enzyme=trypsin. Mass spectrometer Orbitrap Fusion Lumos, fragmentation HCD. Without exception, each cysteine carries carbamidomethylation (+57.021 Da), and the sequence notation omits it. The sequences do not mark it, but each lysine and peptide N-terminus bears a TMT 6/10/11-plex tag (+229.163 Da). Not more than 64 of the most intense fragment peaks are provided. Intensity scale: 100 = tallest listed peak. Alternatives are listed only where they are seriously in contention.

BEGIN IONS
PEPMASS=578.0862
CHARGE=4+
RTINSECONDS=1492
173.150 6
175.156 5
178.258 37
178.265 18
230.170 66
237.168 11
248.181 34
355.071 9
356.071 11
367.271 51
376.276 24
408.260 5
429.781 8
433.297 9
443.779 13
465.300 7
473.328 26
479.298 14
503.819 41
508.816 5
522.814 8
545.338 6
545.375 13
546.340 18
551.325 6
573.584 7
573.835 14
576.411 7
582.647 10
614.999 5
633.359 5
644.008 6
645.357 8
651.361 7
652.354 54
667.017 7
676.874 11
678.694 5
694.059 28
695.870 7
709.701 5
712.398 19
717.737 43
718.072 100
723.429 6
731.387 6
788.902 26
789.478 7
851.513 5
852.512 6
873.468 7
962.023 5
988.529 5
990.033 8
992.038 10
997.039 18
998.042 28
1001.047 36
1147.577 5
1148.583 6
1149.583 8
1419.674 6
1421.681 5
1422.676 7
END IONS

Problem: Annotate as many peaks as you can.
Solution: y1 (376.276) | y2++ (367.271) | y5++ (503.819) | y8++ (633.359) | y9++ (676.874) | y10++ (712.398) | b5++ (408.260) | b6++ (443.779) | b7++ (479.298) | b8++ (522.814) | b9++ (551.325) | b11++ (652.354) | b12++ (695.870) | b13++ (731.387) | b14++ (788.902) | b15+++ (645.357) | prec-H2O++++ (573.584) | prec-NH3++++ (573.835) | cleaved tag (230.170)

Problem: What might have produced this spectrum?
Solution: GGKGGAASGSDSADKK
Match confidence: 99%